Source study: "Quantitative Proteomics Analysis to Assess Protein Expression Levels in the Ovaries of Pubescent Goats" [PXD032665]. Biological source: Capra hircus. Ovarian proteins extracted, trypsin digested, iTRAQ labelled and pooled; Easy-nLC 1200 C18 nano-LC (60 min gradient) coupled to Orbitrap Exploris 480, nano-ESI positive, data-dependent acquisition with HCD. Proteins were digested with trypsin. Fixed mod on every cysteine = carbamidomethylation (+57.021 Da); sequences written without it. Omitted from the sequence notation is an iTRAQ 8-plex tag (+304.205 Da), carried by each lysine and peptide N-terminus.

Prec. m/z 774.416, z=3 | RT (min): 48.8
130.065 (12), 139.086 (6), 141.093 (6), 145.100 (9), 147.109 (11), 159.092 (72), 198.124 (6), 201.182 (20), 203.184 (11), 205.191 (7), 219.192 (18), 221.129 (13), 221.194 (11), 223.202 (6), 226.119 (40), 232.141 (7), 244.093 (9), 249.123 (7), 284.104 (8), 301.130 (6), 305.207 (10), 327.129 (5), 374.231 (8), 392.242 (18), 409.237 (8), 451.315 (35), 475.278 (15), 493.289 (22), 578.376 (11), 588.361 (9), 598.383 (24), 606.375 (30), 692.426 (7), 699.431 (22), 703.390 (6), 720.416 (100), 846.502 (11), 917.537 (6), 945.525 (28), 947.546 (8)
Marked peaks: 451.32 [y1 +K], 598.38 [y2 +F], 699.43 [y3 +T], 846.50 [y4 +F], 947.55 [y5 +T], 392.24 [b1 +S], 493.29 [b2 +T], 606.38 [b3 +L], 720.42 [b4 +N], 945.53 [b6 +PQ], 475.28 [b2-H2O], 588.36 [b3-H2O], 703.39 [b4-NH3], 578.38 [a3], 692.43 [a4], 917.54 [a6], 198.12 [int PQ-CO], 221.13 [int TF-CO], 226.12 [int PQ], 244.09 [int NE], 249.12 [int TF], 301.13 [int WN], 159.09 [immonium W]
Peptide: STLNPQWNETFTFK
Estimated confidence: almost certain
Modifications: only the fixed ones
Molecular formula: C93[13C]14H161N25[15N]2O30
Theoretical neutral mass: 2320.2313 Da
Matched intensity: 75%
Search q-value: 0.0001